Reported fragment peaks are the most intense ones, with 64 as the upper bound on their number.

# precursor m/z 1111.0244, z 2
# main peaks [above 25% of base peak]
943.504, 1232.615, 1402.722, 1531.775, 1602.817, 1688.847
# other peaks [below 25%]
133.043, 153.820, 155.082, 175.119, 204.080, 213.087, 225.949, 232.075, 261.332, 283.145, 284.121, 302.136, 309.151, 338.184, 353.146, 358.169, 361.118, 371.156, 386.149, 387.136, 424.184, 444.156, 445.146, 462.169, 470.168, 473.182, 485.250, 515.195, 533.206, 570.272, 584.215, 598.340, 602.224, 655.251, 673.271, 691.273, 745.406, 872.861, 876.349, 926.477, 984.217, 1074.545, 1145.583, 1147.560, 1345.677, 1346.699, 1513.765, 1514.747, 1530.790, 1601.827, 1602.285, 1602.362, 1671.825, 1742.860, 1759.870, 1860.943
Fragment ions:
| m/z | ion |
|---|---|
| 175.119 | y1 +R |
| 338.184 | y2 +Y |
| 485.250 | y3 +F |
| 598.340 | y4 +I |
| 745.406 | y5 +F |
| 943.504 | y7 +PT |
| 1074.545 | y8 +M |
| 1145.583 | y9 +A |
| 1232.615 | y10 +S |
| 1402.722 | y12 +GI |
| 1530.790 | y13 +Q |
| 1601.827 | y14 +A |
| 1688.847 | y15 +S |
| 1759.870 | y16 +A |
| 1860.943 | y17 +T |
| 232.075 | b2 +C[Carbamidomethyl]A |
| 361.118 | b3 +E |
| 462.169 | b4 +T |
| 533.206 | b5 +A |
| 691.273 | b7 +SA |
| 876.349 | b9 +QG |
| 926.477 | y7-NH3 |
| 1513.765 | y13-NH3 |
| 1671.825 | y15-NH3 |
| 1742.860 | y16-NH3 |
| 444.156 | b4-H2O |
| 515.195 | b5-H2O |
| 602.224 | b6-H2O |
| 673.271 | b7-H2O |
| 133.043 | a1 |
| 204.080 | a2 |
| 302.136 | internal-AET |
| 1602.817 | y14 13C |
Potential peptides:
1) C[Carbamidomethyl]AETASAQGISAMPTFIFYR, 0.99
PTMs: carbamidomethylation on C1; Calculated monoisotopic mass: 2220.0344 Da; Precursor error: -0.1 ppm; Bonds covered: 17 of 19; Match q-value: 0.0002; From protein: Thioredoxin-like protein 1 (LOC113494522, A0A7E5VKA2); Protein's organism: Trichoplusia ni; Observed mass: 2220.034 Da

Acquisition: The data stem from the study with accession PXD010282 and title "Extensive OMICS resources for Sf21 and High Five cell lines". Organisms in this study: Spodoptera frugiperda and Trichoplusia ni. Conditions of this sample: strain: High Five; material: cells; extract: tryptic peptides, high pH reversed-phase prefractionated; method: MaxQuant Andromeda peak list, HCD FTMS. The digest was prepared with trypsin. Where isotope peaks gave a fragment's charge, it was converted to its singly charged m/z.